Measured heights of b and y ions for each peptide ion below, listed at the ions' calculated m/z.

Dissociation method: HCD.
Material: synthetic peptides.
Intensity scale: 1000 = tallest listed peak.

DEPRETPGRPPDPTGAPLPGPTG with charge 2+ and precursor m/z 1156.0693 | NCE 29
274.140 ... 30 <y3> | 331.161 ... 10 <y4> | 428.214 ... 300 <y5> | 498.231 ... 10 <b4> | 627.273 ... 30 <b5> | 638.351 ... 100 <y7> | 674.318 ... 150 <b12++> | 709.388 ... 20 <y8> | 728.321 ... 20 <b6> | 766.409 ... 20 <y9> |
801.879 ... 10 <b15++> | 837.398 ... 30 <b16++> | 942.466 ... 60 <b18++> | 964.510 ... 680 <y11> | 985.508 ... 10 <y20++> | 1019.503 ... 20 <b20++> | 1034.035 ... 1000 <y21++> | 1038.496 ... 50 <b9> | 1098.556 ... 690 <y22++> | 1118.553 ... 20 <b22++> |
1232.602 ... 30 <b11> | 1273.642 ... 50 <y14> | 1347.629 ... 290 <b12>

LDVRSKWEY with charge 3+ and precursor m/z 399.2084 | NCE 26
182.081 ... 70 <y1> | 229.118 ... 30 <b2> | 311.124 ... 10 <y2> | 434.719 ... 10 <y6++> | 484.253 ... 310 <y7++> | 507.772 ... 20 <b8++> | 541.767 ... 1000 <y8++>

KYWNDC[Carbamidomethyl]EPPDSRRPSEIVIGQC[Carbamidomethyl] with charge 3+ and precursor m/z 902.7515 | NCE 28
179.048 ... 794 <y1> | 292.166 ... 177 <b2> | 307.107 ... 59 <y2> | 364.129 ... 118 <y3> | 477.213 ... 59 <y4> | 478.245 ... 88 <b3> | 701.367 ... 853 <y12++> | 707.315 ... 177 <b5> | 855.933 ... 735 <y15++> | 920.455 ... 88 <y16++> |
996.388 ... 147 <b7> | 1000.470 ... 294 <y17++> | 1057.983 ... 177 <y18++> | 1065.987 ... 88 <b17++> | 1115.005 ... 412 <y19++> | 1115.521 ... 500 <b18++> | 1158.594 ... 88 <y10> | 1172.063 ... 177 <b19++> | 1200.574 ... 265 <b20++> | 1208.044 ... 1000 <y20++> |
1264.603 ... 265 <b21++> | 1289.576 ... 588 <y21++> | 1305.521 ... 177 <b10> | 1401.727 ... 59 <y12>

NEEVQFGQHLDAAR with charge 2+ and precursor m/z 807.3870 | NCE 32
175.119 ... 170 <y1> | 244.093 ... 900 <b2> | 246.156 ... 70 <y2> | 317.193 ... 470 <y3> | 373.135 ... 1000 <b3> | 432.220 ... 250 <y4> | 434.225 ... 30 <y8++> | 472.204 ... 260 <b4> | 507.759 ... 120 <y9++> | 545.304 ... 210 <y5> |
571.789 ... 70 <y10++> | 600.262 ... 70 <b5> | 621.323 ... 150 <y11++> | 682.363 ... 390 <y6> | 685.844 ... 130 <y12++> | 747.331 ... 50 <b6> | 750.365 ... 50 <y13++> | 810.422 ... 140 <y7> | 867.443 ... 970 <y8> | 932.411 ... 10 <b8> |
1014.512 ... 960 <y9> | 1069.470 ... 40 <b9> | 1142.570 ... 780 <y10> | 1182.554 ... 30 <b10> | 1241.639 ... 350 <y11> | 1297.581 ... 50 <b11> | 1368.618 ... 20 <b12> | 1370.681 ... 160 <y12> | 1439.655 ... 20 <b13>

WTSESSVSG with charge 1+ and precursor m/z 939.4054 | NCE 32
163.071 ... 110 <y2> | 262.140 ... 130 <y3> | 288.134 ... 1000 <b2> | 375.166 ... 390 <b3> | 504.209 ... 440 <b4> | 591.241 ... 200 <b5> | 678.273 ... 230 <b6> | 777.341 ... 200 <b7>

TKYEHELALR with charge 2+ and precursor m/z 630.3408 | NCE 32
175.119 ... 130 <y1> | 230.150 ... 300 <b2> | 288.203 ... 30 <y2> | 359.240 ... 80 <y3> | 369.716 ... 250 <y6++> | 393.213 ... 150 <b3> | 434.238 ... 30 <y7++> | 472.324 ... 180 <y4> | 515.769 ... 380 <y8++> | 522.256 ... 60 <b4> |
579.817 ... 230 <y9++> | 601.367 ... 260 <y5> | 659.315 ... 50 <b5> | 738.426 ... 560 <y6> | 788.357 ... 30 <b6> | 867.468 ... 490 <y7> | 901.441 ... 30 <b7> | 972.479 ... 30 <b8> | 1030.532 ... 1000 <y8> | 1085.563 ... 20 <b9>

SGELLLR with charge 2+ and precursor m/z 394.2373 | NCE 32
145.061 ... 520 <b2> | 175.119 ... 510 <y1> | 257.689 ... 20 <y4++> | 274.103 ... 380 <b3> | 288.203 ... 450 <y2> | 387.187 ... 40 <b4> | 401.287 ... 800 <y3> | 514.371 ... 1000 <y4> | 643.414 ... 390 <y5> | 700.435 ... 320 <y6>

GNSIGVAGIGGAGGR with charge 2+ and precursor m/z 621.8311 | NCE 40
172.072 ... 650 <b2> | 175.119 ... 240 <y1> | 232.140 ... 40 <y2> | 259.104 ... 630 <b3> | 289.162 ... 100 <y3> | 360.199 ... 60 <y4> | 372.188 ... 20 <b4> | 417.220 ... 150 <y5> | 429.209 ... 10 <b5> | 474.242 ... 580 <y6> |
587.326 ... 140 <y7> | 644.347 ... 670 <y8> | 715.385 ... 920 <y9> | 814.453 ... 200 <y10> | 871.474 ... 1000 <y11> | 984.559 ... 80 <y12> | 1071.591 ... 40 <y13>

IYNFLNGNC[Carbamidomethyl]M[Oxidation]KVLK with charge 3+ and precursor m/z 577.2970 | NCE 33
147.113 ... 903 <y1> | 260.197 ... 871 <y2> | 277.155 ... 839 <b2> | 359.265 ... 290 <y3> | 391.198 ... 355 <b3> | 397.717 ... 65 <y6++> | 454.738 ... 65 <y7++> | 483.249 ... 258 <y8++> | 487.360 ... 161 <y4> | 538.266 ... 97 <b4> |
540.270 ... 548 <y9++> | 596.812 ... 613 <y10++> | 634.396 ... 65 <y5> | 670.347 ... 645 <y11++> | 727.368 ... 903 <y12++> | 794.426 ... 194 <y6> | 808.900 ... 581 <y13++> | 908.469 ... 129 <y7> | 965.491 ... 645 <y8> | 1079.534 ... 1000 <y9> |
1192.618 ... 323 <y10> | 1339.686 ... 65 <y11>

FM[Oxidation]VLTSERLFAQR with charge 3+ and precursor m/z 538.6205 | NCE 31
175.119 ... 40 <y1> | 295.111 ... 200 <b2> | 374.215 ... 10 <y3> | 394.180 ... 50 <b3> | 395.738 ... 20 <y6++> | 460.259 ... 30 <y7++> | 503.775 ... 50 <y8++> | 521.283 ... 20 <y4> | 554.299 ... 220 <y9++> | 610.841 ... 410 <y10++> |
634.367 ... 10 <y5> | 660.375 ... 1000 <y11++> | 733.893 ... 120 <y12++>

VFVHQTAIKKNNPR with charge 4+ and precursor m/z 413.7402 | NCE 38
175.119 ... 280 <y1> | 247.144 ... 110 <b2> | 272.172 ... 400 <y2> | 306.169 ... 100 <b5++> | 314.680 ... 140 <y5++> | 378.727 ... 290 <y6++> | 386.215 ... 240 <y3> | 435.269 ... 90 <y7++> | 436.249 ... 430 <y11+++> | 469.272 ... 30 <y12+++> |
470.788 ... 90 <y8++> | 500.258 ... 1000 <y4> | 512.801 ... 40 <b9++> | 518.295 ... 20 <y13+++> | 521.312 ... 170 <y9++> | 585.341 ... 140 <y10++> | 611.330 ... 100 <b5> | 628.353 ... 960 <y5> | 653.871 ... 150 <y11++> | 739.417 ... 60 <b13++> |
756.448 ... 470 <y6> | 869.532 ... 120 <y7> | 940.569 ... 110 <y8> | 1024.594 ... 30 <b9> | 1041.616 ... 180 <y9> | 1169.675 ... 60 <y10>

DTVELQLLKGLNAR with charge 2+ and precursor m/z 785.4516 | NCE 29
175.119 ... 143 <y1> | 217.082 ... 214 <b2> | 316.150 ... 214 <b3> | 360.199 ... 143 <y3> | 445.193 ... 714 <b4> | 473.283 ... 71 <y4> | 506.817 ... 143 <y9++> | 530.305 ... 1000 <y5> | 558.277 ... 357 <b5> | 563.359 ... 428 <y10++> |
627.880 ... 500 <y11++> | 658.399 ... 857 <y6> | 677.414 ... 357 <y12++> | 686.336 ... 214 <b6> | 727.938 ... 214 <y13++> | 771.484 ... 857 <y7> | 799.420 ... 286 <b7> | 884.568 ... 857 <y8> | 912.504 ... 71 <b8> | 1012.626 ... 929 <y9> |
1125.710 ... 428 <y10> | 1254.753 ... 357 <y11>